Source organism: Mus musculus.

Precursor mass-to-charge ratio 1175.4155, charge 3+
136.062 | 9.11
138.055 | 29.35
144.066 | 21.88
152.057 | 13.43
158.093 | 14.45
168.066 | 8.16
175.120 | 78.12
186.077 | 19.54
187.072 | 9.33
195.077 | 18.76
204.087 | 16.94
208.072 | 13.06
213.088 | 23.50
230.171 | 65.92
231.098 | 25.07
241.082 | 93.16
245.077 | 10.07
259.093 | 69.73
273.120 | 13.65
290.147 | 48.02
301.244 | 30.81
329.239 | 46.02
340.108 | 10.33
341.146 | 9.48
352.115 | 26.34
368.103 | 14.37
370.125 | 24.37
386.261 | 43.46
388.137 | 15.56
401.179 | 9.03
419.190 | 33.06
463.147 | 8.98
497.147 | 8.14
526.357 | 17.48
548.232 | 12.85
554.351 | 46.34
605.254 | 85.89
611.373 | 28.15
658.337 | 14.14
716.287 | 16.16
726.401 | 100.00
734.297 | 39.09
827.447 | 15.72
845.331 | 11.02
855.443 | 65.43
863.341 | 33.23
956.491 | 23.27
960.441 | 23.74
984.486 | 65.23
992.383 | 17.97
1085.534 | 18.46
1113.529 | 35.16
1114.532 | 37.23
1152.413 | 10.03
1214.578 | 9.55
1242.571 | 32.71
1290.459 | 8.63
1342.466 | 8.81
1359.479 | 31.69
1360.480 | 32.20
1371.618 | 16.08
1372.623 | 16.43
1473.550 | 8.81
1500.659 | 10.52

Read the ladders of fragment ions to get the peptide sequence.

Neutral mass 3523.225 Da (precursor m/z 1175.4155, 3+).

y ions: C-terminus first, starting mass water plus a proton (19.018):
y1 175.120: +156.102 = R
y2 290.147: +115.027 = D
y3 419.190: +129.043 = E
y4 548.232: +129.042 = E
y5 605.254: +57.022 = G
y6 734.297: +129.043 = E
y7 863.341: +129.044 = E
y8 992.383: +129.042 = E
y9 1152.413: +160.030 = C(+57.02)
Whole peptide (MH+) minus the last y ion: 2371.82 = a gap, left open

b series (read from the N-terminus; start 1.007, a proton):
b1 329.239: +328.232 = V with the terminal +229.16
b2 386.261: +57.022 = G
b4 554.351: +168.090 = tentatively A + P, order unknown
b5 611.373: +57.022 = G
b6 726.401: +115.028 = D
b7 855.443: +129.042 = E
b8 984.486: +129.043 = E
b9 1113.529: +129.043 = E
b10 1242.571: +129.042 = E
b11 1371.618: +129.047 = E
b12 1500.659: +129.041 = E

From b 1500.659, y 1152.413 and the neutral mass: 872.17 = a gap, left open

The steps fix [+229.1629]-VG[gap 168.090]GDEEEEEE[gap 872.17]C[+57.0215]EEEGEEDR, where a mass stands for residues that they leave open.

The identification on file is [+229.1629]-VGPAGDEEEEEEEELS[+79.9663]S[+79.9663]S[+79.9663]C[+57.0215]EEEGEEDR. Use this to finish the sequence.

PA weighs 168.090, for the gap of 168.090.
EELS[+79.9663]S[+79.9663]S[+79.9663] weighs 872.164, for the gap of 872.17.
Its calculated mass is 3523.215 Da, and the precursor gives 3523.225.

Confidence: firm, 99%
Peak assignments:
- 158.093: y1-NH3
- 175.120: y1
- 187.072: int EG
- 230.171: cleaved tag
- 231.098: int EE-CO
- 241.082: int EE-H2O
- 245.077: int DE
- 259.093: int EE
- 273.120: y2-NH3
- 290.147: y2
- 301.244: a1
- 329.239: b1
- 341.146: int PAGD
- 370.125: int EEE-H2O
- 386.261: b2
- 388.137: int EEE
- 401.179: y3-H2O
- 419.190: y3
- 526.357: a4
- 548.232: y4
- 554.351: b4
- 605.254: y5
- 611.373: b5
- 716.287: y6-H2O
- 726.401: b6
- 734.297: y6
- 827.447: a7
- 845.331: y7-H2O
- 855.443: b7
- 863.341: y7
- 956.491: a8
- 984.486: b8
- 992.383: y8
- 1085.534: a9
- 1113.529: b9
- 1114.532: b9 iso1
- 1152.413: y9
- 1214.578: a10
- 1242.571: b10
- 1371.618: b11
- 1372.623: b11 iso1
- 1500.659: b12